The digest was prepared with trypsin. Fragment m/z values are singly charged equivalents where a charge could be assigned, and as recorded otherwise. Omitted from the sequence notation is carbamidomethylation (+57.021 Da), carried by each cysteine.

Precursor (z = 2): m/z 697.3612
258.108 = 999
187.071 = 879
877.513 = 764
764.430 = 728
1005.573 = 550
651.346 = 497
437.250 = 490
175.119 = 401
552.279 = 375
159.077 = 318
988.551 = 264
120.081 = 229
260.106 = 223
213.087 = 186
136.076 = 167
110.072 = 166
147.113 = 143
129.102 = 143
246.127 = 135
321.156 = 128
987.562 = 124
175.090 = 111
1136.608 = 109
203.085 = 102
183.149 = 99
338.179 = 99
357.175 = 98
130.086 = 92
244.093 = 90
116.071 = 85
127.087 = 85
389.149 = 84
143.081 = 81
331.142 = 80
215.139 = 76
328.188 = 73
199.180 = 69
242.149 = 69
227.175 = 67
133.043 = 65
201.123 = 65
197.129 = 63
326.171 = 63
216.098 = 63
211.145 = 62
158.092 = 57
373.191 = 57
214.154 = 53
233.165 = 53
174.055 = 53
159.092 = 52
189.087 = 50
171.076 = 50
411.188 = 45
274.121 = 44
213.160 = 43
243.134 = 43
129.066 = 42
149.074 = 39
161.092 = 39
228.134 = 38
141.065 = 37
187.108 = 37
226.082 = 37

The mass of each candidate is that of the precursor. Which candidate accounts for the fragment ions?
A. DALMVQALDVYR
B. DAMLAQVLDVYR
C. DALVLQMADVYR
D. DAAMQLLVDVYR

DAAMQLLVDVYR, option D. Matched b and y ions per candidate: 5 for A, 6 for B, 5 for C and 12 for D.

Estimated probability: 99%
Fragment annotation:
136.076: immonium Y
143.081: AA internal
158.092: y1-17
159.077: a2
175.090: AM-28 internal
175.119: y1
187.071: b2
199.180: LL-28 internal
203.085: AM internal
213.160: LV internal
214.154: QL-28 internal
227.175: LL internal
242.149: QL internal
258.108: b3
260.106: MQ internal
274.121: AAM internal
321.156: y2-17
328.188: LVD internal
331.142: AMQ internal
338.179: y2
373.191: MQL internal
389.149: b4
437.250: y3
552.279: y4
651.346: y5
764.430: y6
877.513: y7
987.562: y8-18
988.551: y8-17
1005.573: y8
1136.608: y9